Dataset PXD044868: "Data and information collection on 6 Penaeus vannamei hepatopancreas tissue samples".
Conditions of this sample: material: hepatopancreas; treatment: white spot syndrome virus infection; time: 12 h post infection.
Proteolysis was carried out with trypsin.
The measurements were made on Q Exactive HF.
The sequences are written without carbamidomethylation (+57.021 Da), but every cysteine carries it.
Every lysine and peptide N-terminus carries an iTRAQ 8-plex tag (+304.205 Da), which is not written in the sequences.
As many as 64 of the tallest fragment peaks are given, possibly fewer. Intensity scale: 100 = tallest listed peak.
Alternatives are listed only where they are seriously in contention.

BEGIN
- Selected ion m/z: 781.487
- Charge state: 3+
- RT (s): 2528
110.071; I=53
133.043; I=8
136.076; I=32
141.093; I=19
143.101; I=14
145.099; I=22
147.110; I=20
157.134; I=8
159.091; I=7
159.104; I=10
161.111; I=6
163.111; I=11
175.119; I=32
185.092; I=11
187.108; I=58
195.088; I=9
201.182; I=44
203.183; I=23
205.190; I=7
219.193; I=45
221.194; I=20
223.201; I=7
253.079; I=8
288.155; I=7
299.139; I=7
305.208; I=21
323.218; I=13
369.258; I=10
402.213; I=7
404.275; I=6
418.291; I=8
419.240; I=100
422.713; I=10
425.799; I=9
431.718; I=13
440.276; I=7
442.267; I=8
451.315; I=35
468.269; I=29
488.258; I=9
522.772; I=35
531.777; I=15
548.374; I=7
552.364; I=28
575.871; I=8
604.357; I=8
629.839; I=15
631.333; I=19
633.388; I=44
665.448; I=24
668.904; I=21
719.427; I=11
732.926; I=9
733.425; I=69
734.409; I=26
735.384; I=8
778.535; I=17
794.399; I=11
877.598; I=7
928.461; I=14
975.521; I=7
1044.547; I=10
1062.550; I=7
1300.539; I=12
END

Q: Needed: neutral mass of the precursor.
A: It comes to 2341.439 Da, via (m/z − 1.00728) × 3.

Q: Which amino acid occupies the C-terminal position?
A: Residue: lysine (K).

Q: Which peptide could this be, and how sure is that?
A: KISVNDAEVILTK
P(correct): 99%

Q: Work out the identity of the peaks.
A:
y1 451.315
y2 552.364
y3 665.448
y4 778.535
y5 877.598
b1^2+ 369.258
b2^2+ 425.799
b5^2+ 575.871
b6^2+ 633.388
b7^2+ 668.904
b8^2+ 733.425

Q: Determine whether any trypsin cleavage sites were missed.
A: n = 1; after K1.

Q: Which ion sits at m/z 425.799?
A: Assignment for m/z 425.799: b2^2+, i.e. the first 2 residues (KI), charge 2+.

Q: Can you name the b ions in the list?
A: b1, b2, b5, b6, b7 and b8.